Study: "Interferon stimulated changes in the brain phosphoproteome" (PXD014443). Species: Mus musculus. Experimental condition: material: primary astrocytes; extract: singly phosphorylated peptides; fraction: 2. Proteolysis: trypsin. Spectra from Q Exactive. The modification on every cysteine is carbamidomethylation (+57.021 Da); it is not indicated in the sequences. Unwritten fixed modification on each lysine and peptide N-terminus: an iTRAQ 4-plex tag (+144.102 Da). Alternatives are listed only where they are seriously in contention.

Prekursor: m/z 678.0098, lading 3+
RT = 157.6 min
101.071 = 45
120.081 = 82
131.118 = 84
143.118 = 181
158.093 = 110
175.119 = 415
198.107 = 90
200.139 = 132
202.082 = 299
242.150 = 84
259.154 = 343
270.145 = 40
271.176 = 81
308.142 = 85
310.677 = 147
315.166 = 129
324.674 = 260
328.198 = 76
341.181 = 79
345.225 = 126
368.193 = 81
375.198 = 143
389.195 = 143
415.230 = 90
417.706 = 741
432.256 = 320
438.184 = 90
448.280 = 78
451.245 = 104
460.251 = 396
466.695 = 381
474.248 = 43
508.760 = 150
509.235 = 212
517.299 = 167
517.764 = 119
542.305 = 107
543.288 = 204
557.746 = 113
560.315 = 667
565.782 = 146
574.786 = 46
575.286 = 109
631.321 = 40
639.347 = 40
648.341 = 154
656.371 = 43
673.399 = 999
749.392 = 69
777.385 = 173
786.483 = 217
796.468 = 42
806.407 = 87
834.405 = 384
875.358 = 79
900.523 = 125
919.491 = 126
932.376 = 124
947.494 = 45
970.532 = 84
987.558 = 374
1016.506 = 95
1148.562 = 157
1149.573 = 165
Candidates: {"RFS[+79.9663]MEGISNILQSGIR": "99%"}
Mods: phosphorylation on S3 | Cleavages seen: 12 of 15 | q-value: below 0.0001 | Organism: Mus musculus | Observed mass: 2031.008 Da | Order taken from the database: R1-F2, M4-E5, G14-I15
Interpreted peaks:
- immonium Q, 101.071
- immonium F, 120.081
- y1-17, 158.093
- y1, 175.119
- internal SN, 202.082
- internal LQ, 242.150
- b3-98^2, 259.154
- y2-17, 271.176
- b3^2, 308.142
- internal ISN, 315.166
- b4-98^2, 324.674
- y3-17, 328.198
- y3, 345.225
- b5-98^2, 389.195
- y4-17, 415.230
- b6-98^2, 417.706
- y4, 432.256
- b5^2, 438.184
- b2, 448.280
- b6^2, 466.695
- b7-98^2, 474.248
- b3-98, 517.299
- b8-98^2, 517.764
- y5-18, 542.305
- y5-17, 543.288
- b8-18^2, 557.746
- y5, 560.315
- b9-98^2, 574.786
- b10-98^2, 631.321
- b4-98, 648.341
- y6-17, 656.371
- y6, 673.399
- b5-98, 777.385
- y7, 786.483
- b6-98, 834.405
- b5, 875.358
- y8, 900.523
- b6, 932.376
- b7-98, 947.494
- y9-17, 970.532
- y9, 987.558
- precursor^2, 1016.506
- b9-98, 1148.562
- b9-98 13C, 1149.573